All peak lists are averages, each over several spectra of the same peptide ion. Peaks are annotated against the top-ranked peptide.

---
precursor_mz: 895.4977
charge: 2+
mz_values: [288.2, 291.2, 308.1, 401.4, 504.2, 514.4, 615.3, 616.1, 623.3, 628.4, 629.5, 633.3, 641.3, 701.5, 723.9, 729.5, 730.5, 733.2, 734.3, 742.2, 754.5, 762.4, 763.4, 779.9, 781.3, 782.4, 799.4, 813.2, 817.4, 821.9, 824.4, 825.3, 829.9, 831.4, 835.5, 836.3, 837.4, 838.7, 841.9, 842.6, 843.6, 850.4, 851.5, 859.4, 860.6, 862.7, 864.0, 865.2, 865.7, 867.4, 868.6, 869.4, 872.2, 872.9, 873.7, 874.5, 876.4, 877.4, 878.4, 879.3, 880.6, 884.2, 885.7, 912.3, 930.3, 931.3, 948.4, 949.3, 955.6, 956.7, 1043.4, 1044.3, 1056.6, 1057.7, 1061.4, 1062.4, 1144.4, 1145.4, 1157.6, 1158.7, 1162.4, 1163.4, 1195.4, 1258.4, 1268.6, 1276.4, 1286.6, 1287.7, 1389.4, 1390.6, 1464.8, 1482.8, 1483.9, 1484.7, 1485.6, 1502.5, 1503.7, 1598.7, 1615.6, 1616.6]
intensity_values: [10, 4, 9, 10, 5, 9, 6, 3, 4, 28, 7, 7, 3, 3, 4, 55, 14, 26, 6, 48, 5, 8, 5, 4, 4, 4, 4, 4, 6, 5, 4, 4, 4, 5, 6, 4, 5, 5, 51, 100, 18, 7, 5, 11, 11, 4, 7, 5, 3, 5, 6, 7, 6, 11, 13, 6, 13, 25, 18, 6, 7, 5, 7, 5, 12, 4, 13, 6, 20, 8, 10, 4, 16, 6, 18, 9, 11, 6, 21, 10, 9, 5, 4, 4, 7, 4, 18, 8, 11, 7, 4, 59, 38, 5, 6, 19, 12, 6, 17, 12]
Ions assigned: 288.2 y2 +LR, 401.4 y3 +L, 514.4 y4 +I, 628.4 y5 +N, 729.5 y6 +T, 842.6 y7 +L, 955.6 y8 +L, 1056.6 y9 +T, 1157.6 y10 +T, 1286.6 y11 +E, 1482.8 y13 +PV, 742.2 y13^2+, 821.9 y14^2+ +C(cam), 308.1 b2 +FC(cam), 504.2 b4 +PV, 633.3 b5 +E, 948.4 b8 +TTL, 1061.4 b9 +L, 1162.4 b10 +T, 1276.4 b11 +N, 1389.4 b12 +I, 1502.5 b13 +L, 1615.6 b14 +L, 824.4 y7-H2O, 1268.6 y11-H2O, 1464.8 y13-H2O, 615.3 b5-H2O, 817.4 b7-H2O, 930.3 b8-H2O, 1043.4 b9-H2O, 1144.4 b10-H2O, 1258.4 b11-H2O, 1485.6 b13-NH3, 1598.7 b14-NH3, 629.5 y5 M+1, 730.5 y6 M+1, 843.6 y7 M+1, 931.3 b8-H2O M+1, 949.3 b8 M+1, 956.7 y8 M+1, 1044.3 b9-H2O M+1, 1057.7 y9 M+1, 1062.4 b9 M+1, 1145.4 b10-H2O M+1, 1158.7 y10 M+1, 1163.4 b10 M+1, 1287.7 y11 M+1, 1390.6 b12 M+1, 1483.9 y13 M+1, 1503.7 b13 M+1, 1616.6 b14 M+1
Proposed peptide: FC(cam)PVETTLLTNILLR
Probability: 0.99
Not ruled out: none
Chemical formula: C81H136N20O23S | Order not fixed by the main ion series: P3-V4

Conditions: In terms of species, the sample is from Rattus norvegicus. Fragmentation type: CID. Fragments were measured at unit resolution, so match them within 0.5 m/z.